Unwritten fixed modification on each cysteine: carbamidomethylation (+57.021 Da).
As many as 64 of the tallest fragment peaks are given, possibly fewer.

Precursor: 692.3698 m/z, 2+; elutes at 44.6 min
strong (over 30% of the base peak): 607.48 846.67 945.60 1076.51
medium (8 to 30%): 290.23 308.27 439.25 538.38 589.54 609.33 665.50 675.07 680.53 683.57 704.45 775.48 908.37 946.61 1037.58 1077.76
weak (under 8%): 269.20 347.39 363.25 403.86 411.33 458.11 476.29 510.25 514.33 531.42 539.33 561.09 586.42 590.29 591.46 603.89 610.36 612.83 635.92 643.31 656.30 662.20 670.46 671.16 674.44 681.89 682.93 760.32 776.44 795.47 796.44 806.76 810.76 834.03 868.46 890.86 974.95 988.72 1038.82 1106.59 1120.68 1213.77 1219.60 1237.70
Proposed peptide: AVHMVAADLETVK
Confidence in the match: 0.99
Other candidates: none close
PTMs: none | Chemical formula: C60H102N16O19S | Calculated mass: 1382.7228 Da | Matched intensity: 76% | Precursor neutral mass: 1382.725 Da | Termini: one end was not made by the enzyme | Residues whose order the peaks leave open: A1-V2, T11-V12
Ion assignments: 290.23 -> b(3)-H2O | 308.27 -> b(3) | 347.39 -> y(3) | 411.33 -> a(4) | 439.25 -> b(4) | 476.29 -> y(4) | 538.38 -> b(5) | 539.33 -> b(5) isotope | 589.54 -> y(5) | 607.48 -> y(11)²⁺ | 609.33 -> b(6) | 610.36 -> b(6) isotope | 680.53 -> b(7) | 683.57 -> precursor-H2O²⁺ | 704.45 -> y(6) | 775.48 -> y(7) | 776.44 -> y(7) isotope | 795.47 -> b(8) | 796.44 -> b(8) isotope | 846.67 -> y(8) | 945.60 -> y(9) | 946.61 -> y(9) isotope | 1037.58 -> b(10) | 1076.51 -> y(10) | 1120.68 -> b(11)-H2O | 1213.77 -> y(11) | 1219.60 -> b(12)-H2O | 1237.70 -> b(12)

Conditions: Sample: Oncorhynchus mykiss. Sample conditions: material: egg; extract: 1% SDS lysate, in-gel trypsin digest. The protein sample was treated with trypsin for digestion. Fragmentation: CID; instrument: LTQ Orbitrap Elite. The fragment scans are low resolution (about ±0.5 m/z).